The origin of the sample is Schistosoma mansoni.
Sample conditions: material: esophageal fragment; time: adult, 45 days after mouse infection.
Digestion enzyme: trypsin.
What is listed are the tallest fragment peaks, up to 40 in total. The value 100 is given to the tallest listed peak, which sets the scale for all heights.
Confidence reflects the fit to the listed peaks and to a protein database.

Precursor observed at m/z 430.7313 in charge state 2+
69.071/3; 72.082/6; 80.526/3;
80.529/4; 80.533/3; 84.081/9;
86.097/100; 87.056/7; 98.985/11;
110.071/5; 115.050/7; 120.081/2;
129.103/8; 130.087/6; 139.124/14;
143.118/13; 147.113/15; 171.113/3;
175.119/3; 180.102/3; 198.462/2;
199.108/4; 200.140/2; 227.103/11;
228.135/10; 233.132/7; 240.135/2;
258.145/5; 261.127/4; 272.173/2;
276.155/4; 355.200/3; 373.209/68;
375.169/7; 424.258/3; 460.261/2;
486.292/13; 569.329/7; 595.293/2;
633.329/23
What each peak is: 147.11 (y1 +K), 276.16 (y2 +E), 373.21 (y3 +P), 486.29 (y4 +I), 633.33 (y5 +M(+15.99)), 115.05 (b2 +GG), 228.14 (b3 +I), 375.17 (b4 +M(+15.99)), 129.10 (y1-H2O), 130.09 (y1-NH3), 258.15 (y2-H2O), 355.20 (y3-H2O), 569.33 (y5-CH4SO), 424.26 (b5-CH4SO), 87.06 (a2), 200.14 (a3), 143.12 (int GI-CO), 171.11 (int GI), 199.11 (int PE-CO), 227.10 (int PE), 233.13 (int IM(+15.99)-CO), 261.13 (int IM(+15.99)), 84.08 (Imm-K-NH3), 86.10 (Imm-L/I)
Candidate: GGIM(+15.99)IPEK (99%)
Modifications: oxidation on M4 | Theoretical neutral mass: 859.4473 Da | Precursor error: +0.8 ppm | Bond coverage: 6 of 7 | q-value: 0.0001 | From protein: 10 kDa heat shock protein, mitochondrial (G4VML2) | Residues: 29-36 | Organism: Schistosoma mansoni | Residues whose order the peaks leave open: none